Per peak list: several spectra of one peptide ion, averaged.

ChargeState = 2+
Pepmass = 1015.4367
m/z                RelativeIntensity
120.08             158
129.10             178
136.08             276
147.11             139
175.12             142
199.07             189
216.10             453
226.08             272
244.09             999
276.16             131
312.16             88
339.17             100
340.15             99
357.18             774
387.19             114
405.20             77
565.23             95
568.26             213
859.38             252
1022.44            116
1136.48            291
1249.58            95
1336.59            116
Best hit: NELY[+44.9851]ESINYYQYEEK (0.99)
Molecular formula: C90H124N20O34; Bonds covered: 11 of 14; Protein match: 2-methylisocitrate lyase (prpB, P77541); Protein positions: 271-285; Taxon: Escherichia coli; Residues whose order the peaks leave open: N1-E2, E5-S6, Y10-Q11
Assigned peaks: 129.10 is y1-H2O+; 136.08 is Imm-Y; 147.11 is y1+; 216.10 is a2+; 226.08 is b2-H2O+; 244.09 is b2+; 276.16 is y2+; 339.17 is b3-H2O+; 340.15 is b3-NH3+; 357.18 is b3+; 387.19 is y3-H2O+; 405.20 is y3+; 565.23 is b4+; 568.26 is y4+; 859.38 is y6+; 1022.44 is y7+; 1136.48 is y8+; 1249.58 is y9+

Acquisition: Material from Escherichia coli was analysed. MS2 fragmentation method: HCD.